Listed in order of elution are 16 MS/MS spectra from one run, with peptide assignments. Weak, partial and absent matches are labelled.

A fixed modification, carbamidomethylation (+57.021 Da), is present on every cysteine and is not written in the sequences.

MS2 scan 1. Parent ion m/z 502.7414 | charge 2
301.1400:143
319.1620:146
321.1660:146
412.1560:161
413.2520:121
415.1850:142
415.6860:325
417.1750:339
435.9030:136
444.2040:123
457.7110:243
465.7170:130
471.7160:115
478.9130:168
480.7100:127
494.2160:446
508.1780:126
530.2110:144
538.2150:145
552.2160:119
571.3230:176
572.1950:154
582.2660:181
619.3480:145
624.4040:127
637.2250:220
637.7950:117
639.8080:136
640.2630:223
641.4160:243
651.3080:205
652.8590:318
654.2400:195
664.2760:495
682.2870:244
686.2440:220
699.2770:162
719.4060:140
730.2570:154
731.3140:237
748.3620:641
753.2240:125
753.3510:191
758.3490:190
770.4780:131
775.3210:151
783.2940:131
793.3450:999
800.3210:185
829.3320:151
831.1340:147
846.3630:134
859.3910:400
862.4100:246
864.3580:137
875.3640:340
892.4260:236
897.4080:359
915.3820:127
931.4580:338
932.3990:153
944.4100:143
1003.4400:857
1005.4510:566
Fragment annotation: b6 582.2660; y5 651.3080; y6 748.3620; y7 862.4100
Sequence: AANPNNFEK
Estimated probability: 0.90

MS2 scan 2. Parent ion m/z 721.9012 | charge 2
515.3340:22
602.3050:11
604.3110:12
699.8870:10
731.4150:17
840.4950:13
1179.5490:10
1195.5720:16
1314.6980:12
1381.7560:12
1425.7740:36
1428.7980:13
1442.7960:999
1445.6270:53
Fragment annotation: y6 731.4150; b7 840.4950; y11 1314.6980; p 1442.7960
Sequence: KLNENLKPETTR
Estimated probability: 0.90

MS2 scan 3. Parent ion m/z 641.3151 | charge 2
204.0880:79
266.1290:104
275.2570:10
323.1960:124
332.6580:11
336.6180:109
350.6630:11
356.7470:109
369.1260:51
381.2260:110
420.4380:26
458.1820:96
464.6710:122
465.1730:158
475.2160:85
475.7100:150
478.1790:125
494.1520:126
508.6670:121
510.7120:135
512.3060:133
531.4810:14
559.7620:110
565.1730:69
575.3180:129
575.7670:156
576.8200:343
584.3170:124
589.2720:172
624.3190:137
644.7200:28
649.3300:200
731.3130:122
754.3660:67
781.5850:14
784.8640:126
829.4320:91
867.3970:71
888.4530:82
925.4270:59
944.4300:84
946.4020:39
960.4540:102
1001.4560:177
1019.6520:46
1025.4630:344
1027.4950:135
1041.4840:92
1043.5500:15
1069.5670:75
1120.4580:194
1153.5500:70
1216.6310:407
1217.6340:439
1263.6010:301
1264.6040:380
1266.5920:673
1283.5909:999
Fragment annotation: y5 649.3300; y7 867.3970; b9 960.4540; y9 1025.4630; y10 1153.5500
Sequence: KQTGMSPTEFR
Estimated probability: 0.90

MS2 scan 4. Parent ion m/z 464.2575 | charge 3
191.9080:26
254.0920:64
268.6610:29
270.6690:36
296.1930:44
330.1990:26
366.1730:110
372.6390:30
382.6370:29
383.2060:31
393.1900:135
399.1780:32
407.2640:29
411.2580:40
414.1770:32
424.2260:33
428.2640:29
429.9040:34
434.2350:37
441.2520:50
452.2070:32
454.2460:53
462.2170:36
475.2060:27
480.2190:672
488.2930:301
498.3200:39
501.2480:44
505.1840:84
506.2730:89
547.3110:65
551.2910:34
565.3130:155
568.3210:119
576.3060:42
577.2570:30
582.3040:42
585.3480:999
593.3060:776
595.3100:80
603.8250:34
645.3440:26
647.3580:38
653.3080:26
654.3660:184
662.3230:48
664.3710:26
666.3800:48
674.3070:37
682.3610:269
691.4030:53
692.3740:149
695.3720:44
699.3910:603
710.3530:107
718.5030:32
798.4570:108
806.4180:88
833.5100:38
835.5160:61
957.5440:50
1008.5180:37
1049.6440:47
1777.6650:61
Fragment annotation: b4 480.2190; y4 488.2930; a5 565.3130; y5-NH3 568.3210; y5 585.3480; b5 593.3060; y6-NH3 682.3610; b6 692.3740; y6 699.3910; y7 798.4570; b7 806.4180
Sequence: DHINLVNPANKR
Estimated probability: 0.98

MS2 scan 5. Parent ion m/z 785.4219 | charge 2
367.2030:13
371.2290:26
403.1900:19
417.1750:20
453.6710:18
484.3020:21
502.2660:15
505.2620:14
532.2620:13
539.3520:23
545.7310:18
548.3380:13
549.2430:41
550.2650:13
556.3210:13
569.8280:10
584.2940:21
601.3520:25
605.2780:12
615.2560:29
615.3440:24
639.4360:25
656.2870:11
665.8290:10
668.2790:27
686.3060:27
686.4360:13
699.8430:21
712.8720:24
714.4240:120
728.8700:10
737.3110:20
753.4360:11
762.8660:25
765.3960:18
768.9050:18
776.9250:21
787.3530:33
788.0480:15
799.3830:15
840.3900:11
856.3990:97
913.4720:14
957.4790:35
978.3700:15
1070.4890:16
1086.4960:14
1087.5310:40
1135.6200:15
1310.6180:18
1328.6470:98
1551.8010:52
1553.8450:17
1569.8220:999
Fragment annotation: b3 371.2290; int KEIM 502.2660; y4 549.2430; b5 615.3440; y5 686.3060; b6 714.4240; y12²⁺ 728.8700; b7-H2O 753.4360; y6 799.3830; y7 856.3990; b10 1135.6200; y11-H2O 1310.6180; y11 1328.6470; p 1569.8220
Sequence: LKEIMVGIHNQCK
Estimated probability: 0.99

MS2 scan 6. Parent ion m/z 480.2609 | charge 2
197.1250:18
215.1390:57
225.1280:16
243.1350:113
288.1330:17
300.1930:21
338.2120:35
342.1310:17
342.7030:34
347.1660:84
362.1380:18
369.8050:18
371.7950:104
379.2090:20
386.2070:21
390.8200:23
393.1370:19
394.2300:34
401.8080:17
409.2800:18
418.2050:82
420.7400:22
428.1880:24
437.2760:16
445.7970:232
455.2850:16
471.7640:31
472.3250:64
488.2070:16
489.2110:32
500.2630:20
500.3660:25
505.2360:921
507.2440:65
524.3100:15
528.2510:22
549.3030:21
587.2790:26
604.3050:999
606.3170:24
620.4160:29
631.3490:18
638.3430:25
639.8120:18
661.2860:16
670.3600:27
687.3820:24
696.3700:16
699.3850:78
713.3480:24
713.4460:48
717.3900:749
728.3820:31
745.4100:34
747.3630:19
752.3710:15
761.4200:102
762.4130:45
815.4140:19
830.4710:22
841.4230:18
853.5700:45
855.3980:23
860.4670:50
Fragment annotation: a2 215.1390; b2 243.1350; int LVS 300.1930; b3-H2O 338.2120; y3 347.1660; y4 418.2050; b4-H2O 437.2760; b4 455.2850; y5-NH3 488.2070; y5 505.2360; b5-H2O 524.3100; y6-NH3 587.2790; y6 604.3050; y7-H2O 699.3850; y7 717.3900; y8 830.4710
Sequence: EILVSAGDR
Estimated probability: 0.99

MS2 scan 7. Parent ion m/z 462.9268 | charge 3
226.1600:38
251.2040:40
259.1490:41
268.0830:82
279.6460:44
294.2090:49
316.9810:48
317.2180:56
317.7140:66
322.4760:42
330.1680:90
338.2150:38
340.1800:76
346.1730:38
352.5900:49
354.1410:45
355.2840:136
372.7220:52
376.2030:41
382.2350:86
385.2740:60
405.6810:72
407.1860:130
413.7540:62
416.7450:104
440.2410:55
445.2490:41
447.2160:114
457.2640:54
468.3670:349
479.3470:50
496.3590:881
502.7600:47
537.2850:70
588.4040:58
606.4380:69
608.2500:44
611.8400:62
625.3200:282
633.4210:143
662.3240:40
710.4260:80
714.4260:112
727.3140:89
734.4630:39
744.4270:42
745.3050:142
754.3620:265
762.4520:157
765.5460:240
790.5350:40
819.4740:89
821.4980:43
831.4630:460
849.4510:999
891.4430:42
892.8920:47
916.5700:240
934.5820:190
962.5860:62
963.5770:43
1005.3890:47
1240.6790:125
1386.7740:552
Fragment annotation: b5²⁺ 317.2180; int ESI 330.1680; int HES 354.1410; a3 355.2840; b6-H2O²⁺ 372.7220; y3-H2O 407.1860; b7-NH3²⁺ 416.7450; a4 468.3670; b4 496.3590; y8²⁺ 502.7600; b10-H2O²⁺ 611.8400; y5 625.3200; b5 633.4210; y6 754.3620; b6 762.4520; a8 934.5820; b8 962.5860; b10 1240.6790; p 1386.7740
Sequence: RLIIHESIYDK
Estimated probability: 0.99

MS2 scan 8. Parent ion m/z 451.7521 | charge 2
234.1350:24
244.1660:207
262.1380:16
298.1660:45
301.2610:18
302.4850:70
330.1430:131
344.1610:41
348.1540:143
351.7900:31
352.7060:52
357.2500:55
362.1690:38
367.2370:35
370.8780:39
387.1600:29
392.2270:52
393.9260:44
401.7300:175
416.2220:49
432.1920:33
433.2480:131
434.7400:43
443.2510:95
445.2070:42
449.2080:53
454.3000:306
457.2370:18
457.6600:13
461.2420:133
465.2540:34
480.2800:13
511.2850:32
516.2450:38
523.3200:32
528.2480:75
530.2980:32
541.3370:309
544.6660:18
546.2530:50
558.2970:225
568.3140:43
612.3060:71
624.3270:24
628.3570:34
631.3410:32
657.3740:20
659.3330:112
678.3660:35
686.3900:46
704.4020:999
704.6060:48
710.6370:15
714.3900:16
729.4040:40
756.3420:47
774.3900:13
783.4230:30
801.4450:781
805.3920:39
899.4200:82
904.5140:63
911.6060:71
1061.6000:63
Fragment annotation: y2 244.1660; int PYS-H2O 330.1430; b3-H2O 344.1610; int PYS 348.1540; y6²⁺ 352.7060; y3 357.2500; b3 362.1690; y7-H2O²⁺ 392.2270; int PYSP 445.2070; b4 449.2080; y4 454.3000; int YSPL 461.2420; y5-H2O 523.3200; b5-H2O 528.2480; y5 541.3370; b5 546.2530; int PYSPL 558.2970; a6 631.3410; b6 659.3330; y6-H2O 686.3900; y6 704.4020; y7 801.4450
Sequence: TPYSPLPK
Estimated probability: 0.99

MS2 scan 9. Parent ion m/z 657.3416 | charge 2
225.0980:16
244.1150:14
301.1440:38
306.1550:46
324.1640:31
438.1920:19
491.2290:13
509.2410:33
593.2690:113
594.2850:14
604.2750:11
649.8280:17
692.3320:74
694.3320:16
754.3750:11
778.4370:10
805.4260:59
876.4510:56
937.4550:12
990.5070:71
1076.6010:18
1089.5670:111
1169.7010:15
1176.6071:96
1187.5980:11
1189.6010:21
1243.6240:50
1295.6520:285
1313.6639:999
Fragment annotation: b2 225.0980; y2 306.1550; b3 324.1640; b5-H2O 491.2290; b5 509.2410; y5 593.2690; y6 692.3320; y7 805.4260; y8 876.4510; y9 990.5070; y10 1089.5670; y11 1176.6071; p 1313.6639
Sequence: HSVNALVGTEMR
Estimated probability: 0.99

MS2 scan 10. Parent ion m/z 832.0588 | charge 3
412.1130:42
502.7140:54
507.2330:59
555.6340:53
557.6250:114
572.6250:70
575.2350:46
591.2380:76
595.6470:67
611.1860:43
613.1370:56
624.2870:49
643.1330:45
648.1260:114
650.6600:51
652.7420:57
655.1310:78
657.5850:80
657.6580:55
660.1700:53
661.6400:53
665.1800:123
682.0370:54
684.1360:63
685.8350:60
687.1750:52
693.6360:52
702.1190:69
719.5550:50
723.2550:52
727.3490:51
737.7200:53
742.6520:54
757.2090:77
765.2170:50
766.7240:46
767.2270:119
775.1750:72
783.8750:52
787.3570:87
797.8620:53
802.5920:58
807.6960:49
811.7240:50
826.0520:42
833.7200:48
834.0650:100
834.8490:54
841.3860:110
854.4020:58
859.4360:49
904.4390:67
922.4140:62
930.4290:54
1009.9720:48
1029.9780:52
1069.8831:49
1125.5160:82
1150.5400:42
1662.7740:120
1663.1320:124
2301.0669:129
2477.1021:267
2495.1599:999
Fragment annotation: y5-CH4SO 624.2870; y6 787.3570; b14²⁺ 797.8620; p-H2O³⁺ 826.0520; b15²⁺ 854.4020; b8 859.4360; y15²⁺ 922.4140; b18-NH3²⁺ 1009.9720; y9-NH3 1125.5160; y19²⁺ 1150.5400
Sequence: GHLETIHAYTNDQNLVDNM[Oxidation]HR
Estimated probability: 0.90

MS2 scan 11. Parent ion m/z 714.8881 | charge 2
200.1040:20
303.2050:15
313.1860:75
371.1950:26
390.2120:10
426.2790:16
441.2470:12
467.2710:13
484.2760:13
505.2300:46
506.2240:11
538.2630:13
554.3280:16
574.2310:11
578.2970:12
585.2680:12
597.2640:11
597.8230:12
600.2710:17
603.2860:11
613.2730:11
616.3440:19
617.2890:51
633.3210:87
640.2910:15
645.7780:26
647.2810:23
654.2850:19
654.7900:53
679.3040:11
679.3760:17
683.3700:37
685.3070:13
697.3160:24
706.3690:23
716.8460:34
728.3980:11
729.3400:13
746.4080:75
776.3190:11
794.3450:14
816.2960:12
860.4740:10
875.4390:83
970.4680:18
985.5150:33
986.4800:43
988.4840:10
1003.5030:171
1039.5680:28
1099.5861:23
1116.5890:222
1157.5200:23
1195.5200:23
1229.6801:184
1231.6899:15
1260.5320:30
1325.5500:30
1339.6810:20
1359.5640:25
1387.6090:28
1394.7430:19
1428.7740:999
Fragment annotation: b2 200.1040; b3 313.1860; int LQE 371.1950; b4 426.2790; int ILQE 484.2760; y4 505.2300; b5 554.3280; y5 633.3210; y11²⁺ 679.3760; b6 683.3700; p-NH3²⁺ 706.3690; y6-H2O 728.3980; y6 746.4080; y7 875.4390; y8-NH3 986.4800; y8 1003.5030; b9 1039.5680; y9 1116.5890; y10 1229.6801; p 1428.7740
Sequence: AQILQEIKDNEK
Estimated probability: 0.99

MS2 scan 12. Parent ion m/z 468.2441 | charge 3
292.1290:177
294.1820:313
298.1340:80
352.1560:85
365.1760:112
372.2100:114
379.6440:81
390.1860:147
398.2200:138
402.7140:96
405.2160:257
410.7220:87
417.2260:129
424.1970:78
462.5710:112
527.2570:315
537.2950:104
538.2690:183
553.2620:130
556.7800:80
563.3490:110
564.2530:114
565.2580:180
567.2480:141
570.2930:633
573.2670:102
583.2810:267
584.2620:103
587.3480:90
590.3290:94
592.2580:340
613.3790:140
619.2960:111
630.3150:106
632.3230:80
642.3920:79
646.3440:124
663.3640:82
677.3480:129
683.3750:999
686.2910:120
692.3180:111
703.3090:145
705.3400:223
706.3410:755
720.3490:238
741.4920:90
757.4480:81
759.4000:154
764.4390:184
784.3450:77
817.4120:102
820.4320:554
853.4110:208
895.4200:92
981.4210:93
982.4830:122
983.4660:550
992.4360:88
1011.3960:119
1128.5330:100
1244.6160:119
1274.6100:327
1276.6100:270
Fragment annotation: int SGF 292.1290; y2 294.1820; int HLF 398.2200; y3-H2O 405.2160; y6²⁺ 410.7220; b7²⁺ 417.2260; p-NH3³⁺ 462.5710; y4-NH3 553.2620; y8-H2O²⁺ 556.7800; y4 570.2930; b5 583.2810; y5 683.3750; b6-NH3 703.3090; b6 720.3490; y6 820.4320; y10 1274.6100
Sequence: KSGFYHLFEFK
Estimated probability: 0.99

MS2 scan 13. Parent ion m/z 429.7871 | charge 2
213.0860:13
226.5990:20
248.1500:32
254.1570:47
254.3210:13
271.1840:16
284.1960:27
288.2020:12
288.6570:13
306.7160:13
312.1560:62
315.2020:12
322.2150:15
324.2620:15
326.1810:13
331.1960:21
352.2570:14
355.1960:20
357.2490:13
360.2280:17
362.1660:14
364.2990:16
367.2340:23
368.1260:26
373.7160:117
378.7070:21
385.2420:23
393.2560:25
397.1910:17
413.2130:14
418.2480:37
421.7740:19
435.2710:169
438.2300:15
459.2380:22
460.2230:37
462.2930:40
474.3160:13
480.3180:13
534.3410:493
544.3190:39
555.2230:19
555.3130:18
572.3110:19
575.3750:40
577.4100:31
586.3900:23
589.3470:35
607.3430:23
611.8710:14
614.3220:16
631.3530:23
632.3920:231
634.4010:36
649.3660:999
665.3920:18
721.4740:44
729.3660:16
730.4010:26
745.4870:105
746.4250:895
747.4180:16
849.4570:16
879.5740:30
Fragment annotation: b3 284.1960; y4 462.2930; b5-H2O 480.3180; y5 575.3750; y6 632.3920; y7 745.4870
Sequence: ILGITLTK
Estimated probability: 0.90

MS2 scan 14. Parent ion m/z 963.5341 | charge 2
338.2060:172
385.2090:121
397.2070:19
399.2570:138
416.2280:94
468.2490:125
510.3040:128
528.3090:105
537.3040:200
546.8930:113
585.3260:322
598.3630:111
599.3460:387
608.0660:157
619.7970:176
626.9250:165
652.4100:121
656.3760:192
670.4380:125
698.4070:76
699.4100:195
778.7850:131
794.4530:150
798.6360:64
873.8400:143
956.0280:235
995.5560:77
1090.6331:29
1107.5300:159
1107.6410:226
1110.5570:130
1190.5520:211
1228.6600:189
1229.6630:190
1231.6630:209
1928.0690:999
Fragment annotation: b5-H2O 510.3040; b5 528.3090; y5 598.3630; b6 599.3460; b7 698.4070; y6 699.4100; y11 1228.6600; y11 M+1 1229.6630
Sequence: IAELTAVPGIFDTPEKPK
Estimated probability: 0.90

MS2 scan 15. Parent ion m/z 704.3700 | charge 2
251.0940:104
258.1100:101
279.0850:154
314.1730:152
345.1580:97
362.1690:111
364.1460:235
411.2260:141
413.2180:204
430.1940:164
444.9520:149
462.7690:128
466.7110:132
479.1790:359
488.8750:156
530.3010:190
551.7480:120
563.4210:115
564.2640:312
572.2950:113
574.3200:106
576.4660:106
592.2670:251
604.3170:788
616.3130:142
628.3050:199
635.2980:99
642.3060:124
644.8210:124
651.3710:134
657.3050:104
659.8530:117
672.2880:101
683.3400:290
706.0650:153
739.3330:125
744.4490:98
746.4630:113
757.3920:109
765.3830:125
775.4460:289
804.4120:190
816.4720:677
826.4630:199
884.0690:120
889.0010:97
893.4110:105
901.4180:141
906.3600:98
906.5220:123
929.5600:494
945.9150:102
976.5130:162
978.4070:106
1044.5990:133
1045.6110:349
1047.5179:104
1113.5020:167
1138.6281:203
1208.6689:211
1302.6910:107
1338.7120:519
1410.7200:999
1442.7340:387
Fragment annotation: b3 364.1460; b4 479.1790; a5 564.2640; b5 592.2670; y11-H2O²⁺ 659.8530; b7 804.4120; y7 816.4720; b8-NH3 901.4180; y8 929.5600; y9 1044.5990; b9 1047.5179
Sequence: AEYDILVNELTK
Estimated probability: 0.90

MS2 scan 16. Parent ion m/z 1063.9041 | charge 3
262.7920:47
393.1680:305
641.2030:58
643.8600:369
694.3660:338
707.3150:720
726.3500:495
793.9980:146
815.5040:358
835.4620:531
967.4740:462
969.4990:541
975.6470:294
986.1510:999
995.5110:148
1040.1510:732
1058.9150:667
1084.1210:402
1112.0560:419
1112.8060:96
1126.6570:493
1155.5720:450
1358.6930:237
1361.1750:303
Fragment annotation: y7 707.3150; b8 815.5040; y9 967.4740
Sequence: IIFLGTGIDDQIANVVQAQLLFLESADASK
Estimated probability: 0.60

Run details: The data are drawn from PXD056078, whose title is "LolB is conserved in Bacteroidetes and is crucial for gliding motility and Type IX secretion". The biological source of the sample is Flavobacterium johnsoniae. Outer membrane fractions of Flavobacterium johnsoniae wild type and lolA1 or lolB1 deletion strains grown in rich CYE medium were compared by label-free proteomics. The aim was to see which outer membrane proteins and lipoproteins, especially gliding and Type IX secretion components, depend on LolA1 and LolB1. Peptides were produced with trypsin as the protease. Mass spectrometer: timsTOF Pro.